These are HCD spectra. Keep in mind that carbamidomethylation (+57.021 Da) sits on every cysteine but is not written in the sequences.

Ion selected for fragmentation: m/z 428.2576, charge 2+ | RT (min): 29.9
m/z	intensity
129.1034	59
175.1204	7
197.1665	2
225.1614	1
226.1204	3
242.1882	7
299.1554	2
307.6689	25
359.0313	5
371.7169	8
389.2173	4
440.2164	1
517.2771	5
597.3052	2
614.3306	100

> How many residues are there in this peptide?
The peptide has 7 residues.

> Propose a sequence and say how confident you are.
IKPQVDR - 99%

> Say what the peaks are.
y1 175.12, b2-NH3 225.16, internal PQ 226.12, b2 242.19, y5-NH3++ 299.16, y5++ 307.67, y6++ 371.72, y3 389.22, internal PQVD 440.22, y4 517.28, y5-NH3 597.31, y5 614.33

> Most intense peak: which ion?
For m/z 614.3306, the assignment is y5: the last 5 residues (PQVDR), charge 1+.

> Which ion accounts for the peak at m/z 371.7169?
The peak at m/z 371.7169 is the ion y6++, which here means the last 6 residues (KPQVDR), charge 2+.